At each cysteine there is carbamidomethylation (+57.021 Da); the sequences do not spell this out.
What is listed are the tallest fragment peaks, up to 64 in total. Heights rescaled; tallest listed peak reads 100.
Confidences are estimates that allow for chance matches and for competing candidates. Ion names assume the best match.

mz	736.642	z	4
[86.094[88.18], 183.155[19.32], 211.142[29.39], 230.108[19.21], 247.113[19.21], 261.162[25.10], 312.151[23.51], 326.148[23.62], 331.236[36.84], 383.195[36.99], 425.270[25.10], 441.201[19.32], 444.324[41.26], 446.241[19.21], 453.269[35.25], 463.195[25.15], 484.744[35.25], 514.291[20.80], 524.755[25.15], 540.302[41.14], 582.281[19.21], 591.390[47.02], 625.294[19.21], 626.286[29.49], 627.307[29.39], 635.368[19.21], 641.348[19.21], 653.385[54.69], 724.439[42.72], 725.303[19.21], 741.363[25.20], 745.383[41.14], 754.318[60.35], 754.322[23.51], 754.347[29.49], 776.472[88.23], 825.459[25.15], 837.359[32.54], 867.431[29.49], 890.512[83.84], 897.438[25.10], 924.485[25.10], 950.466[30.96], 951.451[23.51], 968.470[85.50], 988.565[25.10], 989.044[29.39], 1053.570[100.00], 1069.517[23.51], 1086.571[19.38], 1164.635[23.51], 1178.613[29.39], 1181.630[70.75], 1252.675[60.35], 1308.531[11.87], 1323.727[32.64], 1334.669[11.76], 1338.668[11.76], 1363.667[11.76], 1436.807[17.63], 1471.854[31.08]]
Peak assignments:
1053.570	y9
776.472	y7
86.094	immonium L/I
968.470	b8
890.512	y8
1181.630	y10
1252.675	y11
591.390	y5
444.324	y4
745.383	b13-H2O 2+
331.236	y3
484.744	b8 2+
1323.727	y12
950.466	b8-H2O
626.286	b5
867.431	b7
1178.613	b10
463.195	internal QYNG
524.755	b9-NH3 2+
261.162	internal FI
988.565	y18 2+
754.322	b6
951.451	b8-NH3
1164.635	y10-NH3
446.241	internal GQFI
1436.807	y13
Interpretation: SQHCLQLTPILESLAAQYNGQFILAK
Match confidence: almost certain
Protein match: Chaperedoxin (cnoX, P77395)
Protein positions: 35-60
Organism: Escherichia coli
Measured neutral mass: 2942.539 Da
Order not fixed by the main ion series: S1-L5, P9-I10, L11-S13, G20-Q21, L24-K26

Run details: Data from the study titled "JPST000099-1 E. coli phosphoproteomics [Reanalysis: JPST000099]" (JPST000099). Sample species: Escherichia coli. The sample: extract: phosphopeptide enrichment. The proteins had been digested by trypsin. What were the spectra measured on? TripleTOF 5600.